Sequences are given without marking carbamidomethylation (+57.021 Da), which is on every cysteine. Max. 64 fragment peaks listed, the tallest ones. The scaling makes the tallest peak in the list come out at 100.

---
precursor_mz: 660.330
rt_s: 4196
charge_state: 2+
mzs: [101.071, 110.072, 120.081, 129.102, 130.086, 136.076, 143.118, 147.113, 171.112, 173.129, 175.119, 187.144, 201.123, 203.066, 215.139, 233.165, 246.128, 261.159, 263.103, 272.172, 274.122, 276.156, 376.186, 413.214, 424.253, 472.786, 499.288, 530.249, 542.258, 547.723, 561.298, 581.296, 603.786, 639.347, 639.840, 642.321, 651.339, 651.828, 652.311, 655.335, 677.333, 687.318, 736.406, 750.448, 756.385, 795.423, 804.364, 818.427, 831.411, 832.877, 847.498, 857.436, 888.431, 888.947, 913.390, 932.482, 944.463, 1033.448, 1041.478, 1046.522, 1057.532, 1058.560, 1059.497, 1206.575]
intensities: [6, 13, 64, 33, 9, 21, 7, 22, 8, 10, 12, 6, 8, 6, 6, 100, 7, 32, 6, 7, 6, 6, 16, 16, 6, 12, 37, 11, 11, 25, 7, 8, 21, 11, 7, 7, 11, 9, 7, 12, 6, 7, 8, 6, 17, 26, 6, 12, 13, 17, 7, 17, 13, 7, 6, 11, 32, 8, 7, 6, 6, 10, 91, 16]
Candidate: LFDSTTLEHQ(deam)K [very strong]
Modified residues: deamidation on Q10; Formula: C58H90N14O21; Explained intensity: 58%; Observed mass: 1318.645 Da; Order taken from the database: none
Explained peaks: 110.07 is imm H; 120.08 is imm F; 129.10 is y1-H2O; 130.09 is y1-NH3; 147.11 is y1; 187.14 is int. TL-CO; 203.07 is int. DS; 215.14 is int. TL; 233.17 is a2; 261.16 is b2; 263.10 is int. FD; 276.16 is y2; 376.19 is b3; 413.21 is y3; 530.25 is y9++; 542.26 is y4; 603.79 is y10++; 655.34 is y5; 756.39 is y6; 857.44 is y7; 944.46 is y8; 1041.48 is y9-H2O; 1059.50 is y9; 1206.58 is y10

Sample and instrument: The sample analysed here came from Homo sapiens. The sample: material: glioblastoma cell line cells. These are HCD spectra.